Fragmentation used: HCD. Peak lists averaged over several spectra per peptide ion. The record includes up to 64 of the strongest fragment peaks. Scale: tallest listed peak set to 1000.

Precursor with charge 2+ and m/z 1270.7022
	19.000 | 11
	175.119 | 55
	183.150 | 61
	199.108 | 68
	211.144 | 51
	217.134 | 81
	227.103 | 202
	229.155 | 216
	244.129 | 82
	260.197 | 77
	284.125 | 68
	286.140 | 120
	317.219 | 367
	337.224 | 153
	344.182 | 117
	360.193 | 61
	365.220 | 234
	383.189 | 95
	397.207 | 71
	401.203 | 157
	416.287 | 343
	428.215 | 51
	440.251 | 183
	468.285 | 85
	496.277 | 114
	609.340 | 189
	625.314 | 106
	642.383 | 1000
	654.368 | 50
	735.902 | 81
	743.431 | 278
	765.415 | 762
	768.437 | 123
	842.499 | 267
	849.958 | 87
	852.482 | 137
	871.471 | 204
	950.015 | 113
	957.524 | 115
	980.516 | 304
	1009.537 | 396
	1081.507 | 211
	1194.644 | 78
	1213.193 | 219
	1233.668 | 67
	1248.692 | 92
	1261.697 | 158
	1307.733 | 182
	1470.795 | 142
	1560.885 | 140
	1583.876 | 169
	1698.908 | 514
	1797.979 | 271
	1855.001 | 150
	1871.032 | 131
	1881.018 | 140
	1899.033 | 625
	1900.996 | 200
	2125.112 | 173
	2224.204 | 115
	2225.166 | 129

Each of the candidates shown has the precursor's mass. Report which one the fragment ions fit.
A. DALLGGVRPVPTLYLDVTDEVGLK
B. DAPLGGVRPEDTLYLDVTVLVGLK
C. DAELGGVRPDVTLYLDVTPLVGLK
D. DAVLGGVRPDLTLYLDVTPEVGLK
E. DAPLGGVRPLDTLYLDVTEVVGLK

(D)
How many b and y ions match? 7 for A, 8 for B, 8 for C, 26 for D and 8 for E.

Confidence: very high, 99%
Matched peaks:
  260.20 y2
  317.22 y3
  416.29 y4
  642.38 y6
  743.43 y7
  842.50 y8
  957.52 y9
  1233.67 y11
  1560.89 y14
  1213.19 y23²⁺
  286.14 b3
  768.44 b8
  980.52 b10
  1194.64 b12
  1307.73 b13
  654.37 b13²⁺
  1470.80 b14
  735.90 b14²⁺
  1583.88 b15
  1698.91 b16
  849.96 b16²⁺
  1797.98 b17
  1899.03 b18
  950.02 b18²⁺
  2125.11 b20
  2224.20 b21
  1881.02 b18-H2O
  1871.03 a18
  1261.70 parent-H2O²⁺
  199.11 internal TP
  227.10 internal PE
  383.19 internal PEVG
  496.28 internal PEVGL